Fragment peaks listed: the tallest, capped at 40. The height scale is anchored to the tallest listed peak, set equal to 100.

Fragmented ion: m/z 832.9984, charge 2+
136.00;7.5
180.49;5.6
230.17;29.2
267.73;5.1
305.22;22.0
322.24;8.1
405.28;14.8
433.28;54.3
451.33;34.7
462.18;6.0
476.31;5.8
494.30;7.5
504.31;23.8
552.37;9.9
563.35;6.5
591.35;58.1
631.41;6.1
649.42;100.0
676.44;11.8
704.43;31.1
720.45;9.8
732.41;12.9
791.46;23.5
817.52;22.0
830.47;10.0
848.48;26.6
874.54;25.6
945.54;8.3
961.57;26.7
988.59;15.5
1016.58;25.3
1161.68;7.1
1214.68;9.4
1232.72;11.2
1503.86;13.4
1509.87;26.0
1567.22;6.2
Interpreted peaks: tag ion 305.22, a1 405.28, b1 433.28, y1 451.33, a2 476.31, b2 504.31, y2 552.37, a3 563.35, b3 591.35, y3-H2O 631.41, y3 649.42, a4 676.44, b4 704.43, y4 720.45, b5 791.46, y5 817.52, b6-H2O 830.47, b6 848.48, y6 874.54, b7 945.54, y7 961.57, b8 1016.58, y9 1161.68, b10 1214.68, y10 1232.72
Peptide: (+304.21)-QASISGPAPTK(+304.21)
Reliability: secure
Formula: C61[13C]14H127N15[15N]4O22 | Calculated mass: 1663.9754 Da | Precursor error: +4.1 ppm | Share of listed intensity explained: 80% | Cleavages seen: 10 of 10 | Source protein: Synapsin-1 (Syn1, O88935) | Position in protein: 566-576 | Precursor neutral mass: 1663.982 Da

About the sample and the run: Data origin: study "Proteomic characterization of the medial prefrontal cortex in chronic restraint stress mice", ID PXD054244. This sample is of Mus musculus origin. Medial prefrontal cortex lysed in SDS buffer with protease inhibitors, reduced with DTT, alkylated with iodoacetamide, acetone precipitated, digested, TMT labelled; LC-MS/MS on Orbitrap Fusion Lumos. The sample: material: medial prefrontal cortex. Digestion: trypsin. Measured on Orbitrap Fusion Lumos.